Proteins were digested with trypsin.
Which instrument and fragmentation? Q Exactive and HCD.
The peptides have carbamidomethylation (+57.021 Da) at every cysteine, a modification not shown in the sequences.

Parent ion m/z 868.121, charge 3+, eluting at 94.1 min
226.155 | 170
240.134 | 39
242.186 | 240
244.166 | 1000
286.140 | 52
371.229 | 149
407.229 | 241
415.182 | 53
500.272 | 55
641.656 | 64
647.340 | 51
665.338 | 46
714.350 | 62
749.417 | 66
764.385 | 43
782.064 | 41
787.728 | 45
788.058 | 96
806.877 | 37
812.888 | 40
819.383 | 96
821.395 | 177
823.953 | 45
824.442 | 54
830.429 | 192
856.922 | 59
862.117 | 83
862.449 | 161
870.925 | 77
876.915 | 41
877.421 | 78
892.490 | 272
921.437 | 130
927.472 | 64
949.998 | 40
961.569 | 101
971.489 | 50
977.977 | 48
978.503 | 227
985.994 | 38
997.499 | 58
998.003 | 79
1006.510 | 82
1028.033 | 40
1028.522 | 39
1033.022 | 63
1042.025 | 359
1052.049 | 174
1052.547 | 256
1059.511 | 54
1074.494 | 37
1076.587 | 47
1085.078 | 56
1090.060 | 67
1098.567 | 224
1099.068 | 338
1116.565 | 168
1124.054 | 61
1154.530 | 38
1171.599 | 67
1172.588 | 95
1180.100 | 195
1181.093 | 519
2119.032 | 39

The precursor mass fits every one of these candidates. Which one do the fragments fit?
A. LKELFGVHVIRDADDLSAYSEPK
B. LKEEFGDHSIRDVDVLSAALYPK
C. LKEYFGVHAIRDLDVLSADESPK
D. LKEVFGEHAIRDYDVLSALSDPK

B
Matched b and y ions per candidate: 7 for A, 25 for B, 6 for C and 6 for D.

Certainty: confident
What each peak is:
* 226.16 = y2-H2O+
* 242.19 = b2+
* 244.17 = y2+
* 371.23 = b3+
* 407.23 = y3+
* 500.27 = b4+
* 647.34 = b5+
* 714.35 = b12++
* 749.42 = y7+
* 787.73 = y21+++
* 788.06 = y21+++ M+1
* 812.89 = b14-NH3++
* 819.38 = b7+
* 821.40 = b14++
* 823.95 = y15++
* 830.43 = y22+++
* 862.12 = precursor-H2O+++
* 862.45 = precursor-NH3+++
* 870.93 = b15++
* 892.49 = y16++
* 927.47 = b16++
* 950.00 = y17++
* 961.57 = y9+
* 978.50 = y18++
* 997.50 = b18-H2O++
* 998.00 = b18-NH3++
* 1006.51 = b18++
* 1033.02 = b19-H2O++
* 1042.03 = b19++
* 1052.05 = y19++
* 1052.55 = y19++ M+1
* 1076.59 = y10+
* 1090.06 = b20-NH3++
* 1098.57 = b20++
* 1099.07 = b20++ M+1
* 1116.57 = y20++
* 1171.60 = b21-NH3++
* 1172.59 = y21-NH3++
* 1180.10 = b21++
* 1181.09 = y21++